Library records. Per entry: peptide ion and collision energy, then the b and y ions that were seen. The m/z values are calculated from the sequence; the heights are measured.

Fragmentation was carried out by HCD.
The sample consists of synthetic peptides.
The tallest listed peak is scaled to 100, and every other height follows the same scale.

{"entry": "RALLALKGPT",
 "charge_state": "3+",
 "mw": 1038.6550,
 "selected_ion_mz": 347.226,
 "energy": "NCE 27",
 "peaks": [[120.066,3.0,"y1"],[217.118,8.0,"y2"],[228.146,12.0,"b2"],[258.163,3.0,"y5^2"],[274.140,12.0,"y3"],[293.682,2.0,"y6^2"],[341.230,100.0,"b3"],[402.235,35.0,"y4"],[412.279,7.0,"b8^2"],[454.314,60.0,"b4"],[515.319,30.0,"y5"],[525.351,19.0,"b5"],[586.356,26.0,"y6"],[638.435,5.0,"b6"]]}

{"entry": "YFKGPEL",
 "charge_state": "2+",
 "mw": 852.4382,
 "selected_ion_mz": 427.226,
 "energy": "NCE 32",
 "peaks": [[132.102,81.0,"y1"],[261.145,6.0,"y2"],[311.139,8.0,"b2"],[358.197,48.0,"y3"],[415.219,53.0,"y4"],[439.234,3.0,"b3"],[496.255,23.0,"b4"],[543.314,100.0,"y5"],[593.308,3.0,"b5"],[690.382,86.0,"y6"],[722.351,13.0,"b6"]]}

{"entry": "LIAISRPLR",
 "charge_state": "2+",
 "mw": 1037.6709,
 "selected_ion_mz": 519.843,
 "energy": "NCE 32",
 "peaks": [[175.119,100.0,"y1"],[227.175,82.8,"b2"],[271.182,3.1,"y4^2"],[288.203,3.1,"y2"],[298.213,56.2,"b3"],[314.698,4.7,"y5^2"],[371.240,12.5,"y6^2"],[385.256,40.6,"y3"],[406.759,48.4,"y7^2"],[411.297,3.1,"b4"],[463.301,45.3,"y8^2"],[498.329,4.7,"b5"],[541.357,4.7,"y4"],[628.389,23.4,"y5"],[654.430,25.0,"b6"],[741.473,15.6,"y6"],[751.482,3.1,"b7"],[812.510,60.9,"y7"],[864.567,50.0,"b8"],[925.594,3.1,"y8"]]}

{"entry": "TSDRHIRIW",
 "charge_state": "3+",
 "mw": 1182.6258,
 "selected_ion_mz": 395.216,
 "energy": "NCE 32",
 "peaks": [[205.097,9.0,"y1"],[299.141,1.0,"b5^2"],[318.181,3.0,"y2"],[362.716,6.0,"y5^2"],[433.733,6.0,"b7^2"],[440.767,29.0,"y6^2"],[460.215,3.0,"b4"],[474.282,14.0,"y3"],[490.275,4.0,"b8^2"],[498.280,24.0,"y7^2"],[541.796,100.0,"y8^2"],[587.366,18.0,"y4"],[597.274,2.0,"b5"],[724.425,13.0,"y5"]]}

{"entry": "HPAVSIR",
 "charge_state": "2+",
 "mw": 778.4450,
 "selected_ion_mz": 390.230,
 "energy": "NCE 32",
 "peaks": [[175.119,31.0,"y1"],[235.119,24.0,"b2"],[288.203,1.0,"y2"],[303.174,6.0,"b6^2"],[321.700,19.0,"y6^2"],[375.235,9.0,"y3"],[405.224,1.0,"b4"],[474.303,29.0,"y4"],[492.257,1.0,"b5"],[545.341,45.0,"y5"],[642.393,100.0,"y6"]]}

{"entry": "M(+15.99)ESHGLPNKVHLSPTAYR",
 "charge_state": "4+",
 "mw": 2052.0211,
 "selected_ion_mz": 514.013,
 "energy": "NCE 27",
 "peaks": [[175.119,4.8,"y1"],[277.085,4.8,"b2"],[279.602,6.5,"b5^2"],[304.164,83.9,"y5^2"],[336.145,11.3,"b6^2"],[338.182,6.5,"y2"],[347.680,14.5,"y6^2"],[409.219,16.1,"y3"],[416.205,3.2,"b11^3"],[453.899,9.7,"b12^3"],[461.589,51.6,"y12^3"],[472.751,4.8,"y8^2"],[482.910,41.9,"b13^3"],[501.176,3.2,"b4"],[510.267,25.8,"y4"],[515.261,3.2,"b14^3"],[518.291,3.2,"y14^3"],[522.285,4.8,"y9^2"],[555.274,3.2,"b10^2"],[558.198,11.3,"b5"],[563.978,9.7,"y15^3"],[586.333,8.1,"y10^2"],[592.988,27.4,"y16^3"],[607.320,100.0,"y5"],[623.803,22.6,"b11^2"],[636.003,11.3,"y17^3"],[643.354,8.1,"y11^2"],[671.282,24.2,"b6"],[680.346,8.1,"b12^2"],[691.881,79.1,"y12^2"],[694.352,25.8,"y6"],[723.862,22.6,"b13^2"],[776.933,3.2,"y14^2"],[807.436,8.1,"y7"],[944.495,6.5,"y8"],[1043.563,1.6,"y9"]]}

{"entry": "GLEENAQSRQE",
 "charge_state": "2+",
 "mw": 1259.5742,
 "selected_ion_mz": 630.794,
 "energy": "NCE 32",
 "peaks": [[171.113,65.0,"b2"],[300.155,13.0,"b3"],[432.220,14.0,"y3"],[519.252,55.0,"y4"],[614.278,11.0,"b6"],[647.311,60.0,"y5"],[718.348,57.0,"y6"],[832.391,100.0,"y7"],[961.433,79.0,"y8"],[1090.476,54.0,"y9"]]}

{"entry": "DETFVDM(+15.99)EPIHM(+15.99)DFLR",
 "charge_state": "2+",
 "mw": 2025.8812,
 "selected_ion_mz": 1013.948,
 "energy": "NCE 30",
 "peaks": [[175.119,20.0,"y1"],[245.077,26.0,"b2"],[346.124,56.0,"b3"],[435.271,35.0,"y3"],[493.193,30.0,"b4"],[522.768,6.0,"y8^2"],[592.261,10.0,"b5"],[660.807,31.0,"y10^2"],[697.334,20.0,"y5"],[707.288,9.0,"b6"],[718.321,30.0,"y11^2"],[767.855,10.0,"y12^2"],[834.393,33.0,"y6"],[841.389,28.0,"y13^2"],[891.913,27.0,"y14^2"],[1044.530,100.0,"y8"],[1173.572,11.0,"y9"],[1320.608,8.0,"y10"],[1330.562,9.0,"b11"],[1435.634,27.0,"y11"],[1534.703,9.0,"y12"]]}

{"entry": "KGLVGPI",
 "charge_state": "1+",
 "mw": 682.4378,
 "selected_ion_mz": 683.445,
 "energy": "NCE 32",
 "peaks": [[186.124,5.0,"b2"],[229.155,35.0,"y2"],[286.176,28.0,"y3"],[299.208,23.0,"b3"],[385.245,9.0,"y4"],[398.276,100.0,"b4"],[455.298,51.0,"b5"],[498.329,3.0,"y5"],[552.350,5.0,"b6"],[555.350,4.0,"y6"]]}

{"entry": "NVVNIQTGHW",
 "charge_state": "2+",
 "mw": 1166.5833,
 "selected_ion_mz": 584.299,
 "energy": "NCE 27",
 "peaks": [[205.097,8.0,"y1"],[214.119,61.0,"b2"],[313.187,19.0,"b3"],[342.156,6.0,"y2"],[371.188,1.0,"y6^2"],[399.178,6.0,"y3"],[427.230,8.0,"b4"],[477.743,6.0,"y8^2"],[500.225,15.0,"y4"],[540.314,5.0,"b5"],[628.284,16.0,"y5"],[741.368,17.0,"y6"],[855.411,59.0,"y7"],[954.479,100.0,"y8"],[963.501,4.0,"b9"]]}

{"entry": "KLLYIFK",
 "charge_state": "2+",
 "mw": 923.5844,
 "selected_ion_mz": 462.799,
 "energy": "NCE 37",
 "peaks": [[147.113,52.3,"y1"],[242.186,7.5,"b2"],[294.181,100.0,"y2"],[355.270,7.5,"b3"],[407.265,31.3,"y3"],[518.334,13.4,"b4"],[570.329,22.4,"y4"],[631.418,6.0,"b5"],[683.413,28.4,"y5"],[796.497,17.9,"y6"]]}

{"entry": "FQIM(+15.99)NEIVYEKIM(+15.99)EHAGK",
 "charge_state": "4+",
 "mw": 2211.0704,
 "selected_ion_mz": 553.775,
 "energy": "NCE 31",
 "peaks": [[147.113,13.0,"y1"],[204.134,14.0,"y2"],[275.171,19.0,"y3"],[276.134,43.0,"b2"],[389.218,16.0,"b3"],[407.869,3.0,"y10^3"],[412.230,11.0,"y4"],[440.892,3.0,"y11^3"],[465.247,28.0,"y8^2"],[529.769,21.0,"y9^2"],[536.254,19.0,"b4"],[541.273,8.0,"y5"],[611.300,87.0,"y10^2"],[650.297,23.0,"b5"],[660.834,100.0,"y11^2"],[688.308,18.0,"y6"],[717.376,32.0,"y12^2"],[779.339,48.0,"b6"],[781.898,6.0,"y13^2"],[801.392,19.0,"y7"],[838.919,3.0,"y14^2"],[892.423,8.0,"b7"],[912.437,6.0,"y15^2"],[929.487,14.0,"y8"],[1058.530,11.0,"y9"],[1221.593,3.0,"y10"]]}

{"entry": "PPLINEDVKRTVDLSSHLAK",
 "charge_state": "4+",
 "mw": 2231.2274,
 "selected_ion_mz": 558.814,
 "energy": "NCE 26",
 "peaks": [[147.113,14.3,"y1"],[485.288,100.0,"y13^3"],[493.272,28.6,"b13^3"],[634.674,14.3,"b17^3"],[642.357,14.3,"y6"],[677.894,42.8,"y12^2"],[696.048,28.6,"b19^3"],[712.399,85.7,"y19^3"],[727.428,14.3,"y13^2"],[779.393,28.6,"b7"]]}